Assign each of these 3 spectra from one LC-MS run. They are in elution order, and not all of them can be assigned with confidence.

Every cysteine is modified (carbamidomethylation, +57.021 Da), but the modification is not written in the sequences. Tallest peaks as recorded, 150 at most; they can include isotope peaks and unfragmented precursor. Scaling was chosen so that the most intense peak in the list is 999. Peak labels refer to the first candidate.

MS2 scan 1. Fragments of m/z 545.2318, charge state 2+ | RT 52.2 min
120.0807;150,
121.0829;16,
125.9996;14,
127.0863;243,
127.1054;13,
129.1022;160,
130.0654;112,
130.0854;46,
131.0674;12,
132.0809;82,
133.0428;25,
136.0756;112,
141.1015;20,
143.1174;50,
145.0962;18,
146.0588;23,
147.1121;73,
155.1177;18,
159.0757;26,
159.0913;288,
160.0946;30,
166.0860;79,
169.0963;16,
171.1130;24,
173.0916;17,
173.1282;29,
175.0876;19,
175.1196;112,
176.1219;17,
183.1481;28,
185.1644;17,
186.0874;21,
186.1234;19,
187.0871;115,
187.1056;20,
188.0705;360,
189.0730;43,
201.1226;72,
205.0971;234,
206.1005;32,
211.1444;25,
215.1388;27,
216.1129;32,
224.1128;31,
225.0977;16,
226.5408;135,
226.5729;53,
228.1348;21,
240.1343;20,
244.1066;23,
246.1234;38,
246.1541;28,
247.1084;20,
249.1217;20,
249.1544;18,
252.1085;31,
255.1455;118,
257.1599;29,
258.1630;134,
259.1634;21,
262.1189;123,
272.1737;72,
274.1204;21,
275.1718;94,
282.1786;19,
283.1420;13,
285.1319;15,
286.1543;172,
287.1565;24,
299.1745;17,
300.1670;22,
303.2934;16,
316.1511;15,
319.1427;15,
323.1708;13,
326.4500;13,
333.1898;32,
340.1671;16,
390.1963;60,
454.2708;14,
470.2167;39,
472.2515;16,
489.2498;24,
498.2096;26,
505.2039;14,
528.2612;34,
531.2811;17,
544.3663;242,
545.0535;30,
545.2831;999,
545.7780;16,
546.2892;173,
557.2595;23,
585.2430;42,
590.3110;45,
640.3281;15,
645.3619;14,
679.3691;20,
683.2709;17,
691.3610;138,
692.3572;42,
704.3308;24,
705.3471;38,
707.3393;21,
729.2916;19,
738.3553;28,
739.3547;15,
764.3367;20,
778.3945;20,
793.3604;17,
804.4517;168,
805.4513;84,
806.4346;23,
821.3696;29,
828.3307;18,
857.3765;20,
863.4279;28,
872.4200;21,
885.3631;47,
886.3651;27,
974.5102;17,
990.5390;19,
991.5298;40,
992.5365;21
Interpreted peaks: 205.0971: y1, 262.1189: y2, 319.1427: y3, 247.1084: b2, 498.2096: b4, 585.2430: b5, 828.3307: b7, 885.3631: b8, 187.0871: y1-H2O, 244.1066: y2-H2O, 821.3696: b8-CH4SO, 470.2167: a4, 159.0913: imm(W), 160.0946: imm(W) iso1, 206.1005: y1 iso1, 886.3651: b8 iso1
Sequences that fit:
  VM[+15.9949]NHSWGGW - 0.80
  none of these - 0.20

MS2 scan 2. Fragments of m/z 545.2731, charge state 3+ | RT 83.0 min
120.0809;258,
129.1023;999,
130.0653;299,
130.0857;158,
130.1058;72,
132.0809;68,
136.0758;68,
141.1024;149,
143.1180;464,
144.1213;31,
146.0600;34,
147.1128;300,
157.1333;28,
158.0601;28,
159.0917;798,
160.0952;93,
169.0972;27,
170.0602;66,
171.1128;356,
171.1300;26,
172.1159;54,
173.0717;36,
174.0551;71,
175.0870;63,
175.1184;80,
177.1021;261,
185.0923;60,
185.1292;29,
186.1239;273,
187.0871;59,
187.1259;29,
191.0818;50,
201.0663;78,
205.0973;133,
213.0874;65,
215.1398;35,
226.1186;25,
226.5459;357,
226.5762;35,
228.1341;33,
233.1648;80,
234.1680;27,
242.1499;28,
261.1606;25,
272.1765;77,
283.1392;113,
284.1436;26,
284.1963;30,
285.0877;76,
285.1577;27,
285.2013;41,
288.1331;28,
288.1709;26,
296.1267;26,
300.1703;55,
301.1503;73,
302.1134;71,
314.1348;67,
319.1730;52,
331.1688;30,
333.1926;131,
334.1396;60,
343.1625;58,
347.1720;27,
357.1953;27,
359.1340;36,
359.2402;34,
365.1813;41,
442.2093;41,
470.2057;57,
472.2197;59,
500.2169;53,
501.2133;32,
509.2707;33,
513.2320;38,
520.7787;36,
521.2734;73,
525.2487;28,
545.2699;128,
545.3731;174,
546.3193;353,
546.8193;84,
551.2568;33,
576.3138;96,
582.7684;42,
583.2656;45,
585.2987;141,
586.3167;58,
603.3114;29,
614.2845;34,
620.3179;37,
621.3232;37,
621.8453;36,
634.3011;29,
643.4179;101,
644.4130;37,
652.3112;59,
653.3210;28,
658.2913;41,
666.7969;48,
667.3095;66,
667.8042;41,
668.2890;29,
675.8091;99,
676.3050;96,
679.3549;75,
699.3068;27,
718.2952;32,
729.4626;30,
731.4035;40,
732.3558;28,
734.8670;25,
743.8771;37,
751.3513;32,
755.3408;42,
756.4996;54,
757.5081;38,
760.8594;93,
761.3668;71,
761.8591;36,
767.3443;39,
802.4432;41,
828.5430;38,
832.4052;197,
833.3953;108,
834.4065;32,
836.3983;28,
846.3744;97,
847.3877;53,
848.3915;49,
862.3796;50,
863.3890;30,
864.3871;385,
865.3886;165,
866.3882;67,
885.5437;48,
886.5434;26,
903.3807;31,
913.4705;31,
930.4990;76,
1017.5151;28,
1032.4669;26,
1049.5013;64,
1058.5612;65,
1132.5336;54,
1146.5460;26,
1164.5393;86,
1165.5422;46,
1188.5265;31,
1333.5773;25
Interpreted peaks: 147.1128: y1, 333.1926: y2, 551.2568: y3, 652.3112: y4, 767.3443: y5, 864.3871: y6, 1049.5013: y8, 525.2487: y8++, 1164.5393: y9, 582.7684: y9++, 675.8091: y10++, 732.3558: y11++, 760.8594: y12++, 171.1128: b2, 284.1963: b3, 585.2987: b5, 129.1023: y1-H2O, 130.0857: y1-NH3, 634.3011: y4-H2O, 846.3744: y6-H2O, 1032.4669: y8-NH3, 1333.5773: y10-NH3, 666.7969: y10-H2O++, 143.1180: a2, 545.2699: precursor+++, 301.1503: internal DGK, 314.1348: internal PDT, 359.1340: internal WDG, 472.2197: internal GLWD, 159.0917: imm(W), 130.1058: y1-H2O iso1, 144.1213: a2 iso1, 160.0952: imm(W) iso1, 172.1159: b2 iso1, 583.2656: y9++ iso1, 676.3050: y10++ iso1, 761.3668: y12++ iso1, 865.3886: y6 iso1, 866.3882: y6 iso2, 1165.5422: y9 iso1
Sequences that fit:
  IGLWDGKPDTW[+31.9898]WK - 0.40
  LGLWDGKPDTW[+31.9898]WK - 0.40
  IGLWDGKPDTWW[+31.9898]K - 0.15

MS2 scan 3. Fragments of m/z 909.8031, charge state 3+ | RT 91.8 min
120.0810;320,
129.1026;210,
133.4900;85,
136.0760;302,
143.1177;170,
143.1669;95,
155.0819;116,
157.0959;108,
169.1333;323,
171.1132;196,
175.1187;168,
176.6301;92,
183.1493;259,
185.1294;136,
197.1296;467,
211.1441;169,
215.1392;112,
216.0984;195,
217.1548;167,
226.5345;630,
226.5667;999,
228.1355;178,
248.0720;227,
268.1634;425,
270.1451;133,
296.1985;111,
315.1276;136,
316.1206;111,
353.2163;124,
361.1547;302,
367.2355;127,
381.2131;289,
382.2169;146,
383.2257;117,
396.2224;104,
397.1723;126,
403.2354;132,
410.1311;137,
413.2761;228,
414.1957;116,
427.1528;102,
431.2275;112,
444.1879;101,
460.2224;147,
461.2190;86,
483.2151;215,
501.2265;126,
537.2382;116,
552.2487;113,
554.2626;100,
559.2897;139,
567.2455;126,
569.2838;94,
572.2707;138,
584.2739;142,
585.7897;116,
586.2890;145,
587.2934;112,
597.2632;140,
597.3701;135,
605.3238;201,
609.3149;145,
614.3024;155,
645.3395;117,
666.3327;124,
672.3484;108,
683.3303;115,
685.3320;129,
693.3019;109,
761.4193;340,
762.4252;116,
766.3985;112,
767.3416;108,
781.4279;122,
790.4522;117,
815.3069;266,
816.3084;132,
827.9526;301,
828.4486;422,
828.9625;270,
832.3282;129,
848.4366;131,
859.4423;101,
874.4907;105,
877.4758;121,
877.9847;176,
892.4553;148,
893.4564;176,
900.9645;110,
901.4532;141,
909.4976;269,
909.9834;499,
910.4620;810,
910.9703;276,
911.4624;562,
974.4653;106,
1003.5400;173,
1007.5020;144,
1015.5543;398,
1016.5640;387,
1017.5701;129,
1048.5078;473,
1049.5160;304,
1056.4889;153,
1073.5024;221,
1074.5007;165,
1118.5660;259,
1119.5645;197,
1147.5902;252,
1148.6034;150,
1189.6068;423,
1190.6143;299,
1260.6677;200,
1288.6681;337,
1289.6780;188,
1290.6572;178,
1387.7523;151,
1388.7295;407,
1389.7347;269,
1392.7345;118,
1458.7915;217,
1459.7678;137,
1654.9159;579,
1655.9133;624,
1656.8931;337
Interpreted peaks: 605.3238: y5, 761.4193: y7, 381.2131: y7++, 874.4907: y8, 1003.5400: y9, 1118.5660: y10, 1189.6068: y11, 1288.6681: y12, 1387.7523: y13, 1458.7915: y14, 1654.9159: y16, 827.9526: y16++, 877.4758: y17++, 316.1206: b4, 444.1879: b5, 1073.5024: b11, 129.1026: y1-H2O, 586.2890: y11-H2O++, 427.1528: b5-NH3, 597.2632: b7-NH3, 1056.4889: b11-NH3, 268.1634: internal PVA, 296.1985: internal VPV, 361.1547: internal ISC, 367.2355: internal VPVA, 460.2224: internal SCIV, 762.4252: y7 iso1, 828.4486: y16++ iso1, 877.9847: y17++ iso1, 1074.5007: b11 iso1, 1119.5645: y10 iso1, 1190.6143: y11 iso1, 1289.6780: y12 iso1, 1655.9133: y16 iso1
Sequences that fit:
  GSGNQGISCIVPVAVVADELGVSQDKK - 0.99
Bond coverage: 13 of 26

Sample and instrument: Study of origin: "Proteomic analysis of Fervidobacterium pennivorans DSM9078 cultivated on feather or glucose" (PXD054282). Organism of origin: Fervidobacterium pennivorans DSM 9078. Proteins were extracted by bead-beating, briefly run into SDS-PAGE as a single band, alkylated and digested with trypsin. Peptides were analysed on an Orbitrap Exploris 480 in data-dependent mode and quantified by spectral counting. The protein sample was treated with trypsin for digestion. Data acquired on Orbitrap Exploris 480.